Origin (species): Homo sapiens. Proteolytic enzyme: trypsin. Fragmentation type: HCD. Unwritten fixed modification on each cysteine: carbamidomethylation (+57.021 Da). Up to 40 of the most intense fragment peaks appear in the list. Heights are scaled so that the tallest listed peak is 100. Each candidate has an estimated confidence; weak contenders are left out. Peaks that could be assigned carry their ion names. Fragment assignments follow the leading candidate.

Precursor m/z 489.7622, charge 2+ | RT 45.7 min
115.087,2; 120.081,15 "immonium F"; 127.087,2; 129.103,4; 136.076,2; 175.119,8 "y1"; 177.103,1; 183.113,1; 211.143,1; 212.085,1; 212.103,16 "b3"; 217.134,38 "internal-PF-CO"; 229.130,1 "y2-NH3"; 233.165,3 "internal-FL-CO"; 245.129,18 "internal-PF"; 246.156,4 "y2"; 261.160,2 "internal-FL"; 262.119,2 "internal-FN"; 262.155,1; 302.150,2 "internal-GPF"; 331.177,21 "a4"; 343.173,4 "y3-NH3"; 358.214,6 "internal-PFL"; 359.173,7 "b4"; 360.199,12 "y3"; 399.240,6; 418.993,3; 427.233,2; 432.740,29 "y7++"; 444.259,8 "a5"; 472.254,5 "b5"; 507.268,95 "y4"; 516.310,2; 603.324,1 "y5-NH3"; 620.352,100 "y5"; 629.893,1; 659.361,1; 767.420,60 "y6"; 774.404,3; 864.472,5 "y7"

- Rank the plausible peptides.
  GGPFLFNAR
How sure: 0.99